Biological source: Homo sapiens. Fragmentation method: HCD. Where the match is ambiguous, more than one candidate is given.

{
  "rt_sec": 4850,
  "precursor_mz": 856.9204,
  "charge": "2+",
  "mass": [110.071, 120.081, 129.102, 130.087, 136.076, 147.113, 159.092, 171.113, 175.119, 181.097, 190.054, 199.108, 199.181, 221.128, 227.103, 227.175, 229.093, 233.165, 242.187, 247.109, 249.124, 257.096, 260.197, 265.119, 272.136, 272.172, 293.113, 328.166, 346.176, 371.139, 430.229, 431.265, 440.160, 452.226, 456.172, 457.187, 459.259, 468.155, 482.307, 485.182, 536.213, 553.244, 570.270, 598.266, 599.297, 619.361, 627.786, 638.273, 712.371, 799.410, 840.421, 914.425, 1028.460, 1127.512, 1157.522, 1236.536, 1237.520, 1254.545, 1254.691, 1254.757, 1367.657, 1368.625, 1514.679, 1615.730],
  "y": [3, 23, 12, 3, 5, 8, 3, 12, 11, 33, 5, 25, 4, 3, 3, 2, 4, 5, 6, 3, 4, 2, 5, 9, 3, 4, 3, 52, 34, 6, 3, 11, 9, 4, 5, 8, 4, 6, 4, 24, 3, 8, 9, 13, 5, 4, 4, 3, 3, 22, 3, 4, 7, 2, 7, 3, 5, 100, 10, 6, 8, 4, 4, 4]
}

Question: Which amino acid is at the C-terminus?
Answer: R, that is, arginine.

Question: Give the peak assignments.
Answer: imm(F) (120.081); imm(Y) (136.076); a2 (171.113); y1 (175.119); b2-H2O (181.097); b2 (199.108); int TF-CO (221.128); int PE (227.103); int TF (249.124); y2-NH3 (272.136); b3-H2O (328.166); b3 (346.176); a4 (431.265); y3 (452.226); int PEND (456.172); b4 (459.259); y4 (599.297); y10++ (627.786); y5 (712.371); b8 (914.425); y9 (1157.522); y11 (1367.657)

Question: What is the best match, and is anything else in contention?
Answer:
- PTFLPENDSLFYNR, probability 99%

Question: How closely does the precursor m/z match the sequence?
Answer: Taking 856.9176 as the calculated m/z, the error equals +3.3 ppm.